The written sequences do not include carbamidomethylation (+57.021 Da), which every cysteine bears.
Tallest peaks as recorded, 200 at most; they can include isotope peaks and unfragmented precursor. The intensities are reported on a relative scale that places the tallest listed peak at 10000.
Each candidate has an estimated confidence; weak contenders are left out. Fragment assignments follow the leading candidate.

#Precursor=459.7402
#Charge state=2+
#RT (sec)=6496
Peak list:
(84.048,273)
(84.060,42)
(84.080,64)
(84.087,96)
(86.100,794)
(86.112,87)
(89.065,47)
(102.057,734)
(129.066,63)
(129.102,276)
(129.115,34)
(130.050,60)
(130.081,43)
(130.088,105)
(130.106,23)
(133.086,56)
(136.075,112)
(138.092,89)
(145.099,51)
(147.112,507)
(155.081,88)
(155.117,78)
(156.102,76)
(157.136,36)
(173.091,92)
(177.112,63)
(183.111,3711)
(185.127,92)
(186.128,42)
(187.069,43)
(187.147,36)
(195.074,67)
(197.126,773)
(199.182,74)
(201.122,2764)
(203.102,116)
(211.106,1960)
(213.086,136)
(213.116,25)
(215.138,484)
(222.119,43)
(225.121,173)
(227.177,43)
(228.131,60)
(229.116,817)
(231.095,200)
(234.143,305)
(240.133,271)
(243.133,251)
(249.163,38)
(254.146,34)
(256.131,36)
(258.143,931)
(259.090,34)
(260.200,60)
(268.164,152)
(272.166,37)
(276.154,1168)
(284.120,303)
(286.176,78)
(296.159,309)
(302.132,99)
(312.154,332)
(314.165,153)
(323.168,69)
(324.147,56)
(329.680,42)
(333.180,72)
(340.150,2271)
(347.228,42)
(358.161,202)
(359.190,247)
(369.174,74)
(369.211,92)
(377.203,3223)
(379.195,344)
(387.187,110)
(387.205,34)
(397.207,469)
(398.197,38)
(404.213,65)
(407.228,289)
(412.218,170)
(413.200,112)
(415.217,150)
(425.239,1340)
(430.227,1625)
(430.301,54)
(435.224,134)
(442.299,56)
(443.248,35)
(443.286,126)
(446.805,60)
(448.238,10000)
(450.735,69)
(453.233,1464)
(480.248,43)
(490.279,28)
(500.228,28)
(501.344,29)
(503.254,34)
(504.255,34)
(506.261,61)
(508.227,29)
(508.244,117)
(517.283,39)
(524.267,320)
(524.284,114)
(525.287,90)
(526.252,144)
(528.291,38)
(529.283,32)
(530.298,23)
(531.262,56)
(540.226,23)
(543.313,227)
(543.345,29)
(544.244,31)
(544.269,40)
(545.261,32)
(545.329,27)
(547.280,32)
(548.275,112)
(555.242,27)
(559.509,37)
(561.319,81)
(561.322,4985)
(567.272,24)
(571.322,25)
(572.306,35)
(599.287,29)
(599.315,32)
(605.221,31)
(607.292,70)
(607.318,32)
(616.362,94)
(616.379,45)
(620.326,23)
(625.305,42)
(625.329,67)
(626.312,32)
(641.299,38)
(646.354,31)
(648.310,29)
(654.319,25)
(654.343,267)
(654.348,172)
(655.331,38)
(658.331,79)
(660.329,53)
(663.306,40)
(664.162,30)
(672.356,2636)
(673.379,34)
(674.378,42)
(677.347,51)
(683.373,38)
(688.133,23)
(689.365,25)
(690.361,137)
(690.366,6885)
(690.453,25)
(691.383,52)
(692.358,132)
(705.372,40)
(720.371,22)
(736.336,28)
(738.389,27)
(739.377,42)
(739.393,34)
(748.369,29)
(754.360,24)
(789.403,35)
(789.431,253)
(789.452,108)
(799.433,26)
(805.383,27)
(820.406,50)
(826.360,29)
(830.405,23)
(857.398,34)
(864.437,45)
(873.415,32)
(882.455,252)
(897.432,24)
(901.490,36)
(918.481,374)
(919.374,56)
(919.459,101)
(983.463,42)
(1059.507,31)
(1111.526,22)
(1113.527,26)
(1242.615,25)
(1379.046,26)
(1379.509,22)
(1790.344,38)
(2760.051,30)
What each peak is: y1 +K 147.112 | y2 +E 276.154 | y3 +T 377.203 | y4 +A 448.238 | y5 +I 561.322 | y6 +E 690.366 | y7 +V 789.431 | b2 +EV 229.116 | b3 +E 358.161 | y1-H2O 129.102 | y1-NH3 130.088 | y2-H2O 258.143 | y3-H2O 359.190 | y4-H2O 430.227 | y5-H2O 543.313 | y6-H2O 672.356 | b2-H2O 211.106 | b3-H2O 340.150 | b4-H2O 453.233 | b5-H2O 524.267 | b6-H2O 625.305 | b7-H2O 754.360 | a1 102.057 | a2 201.122 | precursor-H2O++ 450.735 | int AT-H2O 155.081 | int AT 173.091 | int IA 185.127 | int TE-CO 203.102 | int TE-H2O 213.086 | int EI-CO 215.138 | int EI-H2O 225.121 | int TE 231.095 | int EI 243.133 | int IAT-H2O 268.164 | int ATE-H2O 284.120 | int IAT 286.176 | int ATE 302.132 | int EIAT 415.217 | imm K-NH3 84.080 | b6-H2O M+1 626.312
Candidate peptides:
1. EVEIATEK: 99%
Modified residues: none
Elemental formula: C39H67N9O16
Calculated monoisotopic mass: 917.4706 Da
Intensity explained: 72%
Bonds covered: 7 of 7
Residues the ladder does not order: none

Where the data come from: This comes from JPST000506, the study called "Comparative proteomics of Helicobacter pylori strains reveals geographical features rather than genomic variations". Sample conditions: organism: Helicobacter pylori. The enzyme used for digestion was trypsin.